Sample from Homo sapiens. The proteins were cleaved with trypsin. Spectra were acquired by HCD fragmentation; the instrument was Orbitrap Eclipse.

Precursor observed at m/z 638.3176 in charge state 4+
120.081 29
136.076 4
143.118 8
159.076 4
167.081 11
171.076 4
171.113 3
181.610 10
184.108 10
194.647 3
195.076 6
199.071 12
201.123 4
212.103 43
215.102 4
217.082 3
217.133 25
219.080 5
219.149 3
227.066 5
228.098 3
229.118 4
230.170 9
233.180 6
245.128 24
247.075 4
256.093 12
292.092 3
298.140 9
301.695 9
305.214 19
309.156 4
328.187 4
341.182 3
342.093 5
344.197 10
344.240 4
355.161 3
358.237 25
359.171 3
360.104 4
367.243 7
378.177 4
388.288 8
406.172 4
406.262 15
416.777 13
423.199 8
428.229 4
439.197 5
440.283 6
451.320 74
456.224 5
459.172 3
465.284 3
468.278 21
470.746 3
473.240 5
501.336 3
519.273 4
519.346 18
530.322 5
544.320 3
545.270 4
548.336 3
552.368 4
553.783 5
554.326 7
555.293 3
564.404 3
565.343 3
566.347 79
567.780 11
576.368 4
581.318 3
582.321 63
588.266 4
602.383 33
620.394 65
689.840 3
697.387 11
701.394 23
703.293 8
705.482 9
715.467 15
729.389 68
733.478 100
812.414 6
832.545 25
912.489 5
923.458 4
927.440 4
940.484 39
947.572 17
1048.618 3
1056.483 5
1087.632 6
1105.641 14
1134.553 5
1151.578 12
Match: (+304.21)-YNFPNPNPFVEDDMDK(+304.21), 99%
Modifications: a TMTpro tag on the N-terminus and a TMTpro tag on K16; Intensity explained: 43%; Cleavages seen: 11 of 15; From protein: Eukaryotic translation initiation factor 3 subunit D (EIF3D, O15371); Protein's organism: Homo sapiens; Neutral mass: 2549.241 Da; Residues the ladder does not order: P4-N5, P6-N7, P8-V10
Fragment assignments:
120.081 F immonium
136.076 Y immonium
305.214 intact tag
309.156 internal PNP
342.093 internal EDD-H2O
344.197 internal PFV
359.171 internal NFP
360.104 internal EDD
423.199 internal PNPN
440.283 a1+
451.320 y1+
456.224 y13++++
459.172 internal VEDD
468.278 b1+
473.240 internal PFVE
548.336 y2-H2O+
554.326 a2+
555.293 internal PNPFV
566.347 y2+
582.321 b2+
588.266 internal PFVED
697.387 y3+
701.394 a3+
703.293 internal PFVEDD
729.389 b3+
812.414 y4+
912.489 a5+
923.458 b5-NH3+
927.440 y5+
940.484 b5+
1056.483 y6+
1134.553 b7-NH3+
1151.578 b7+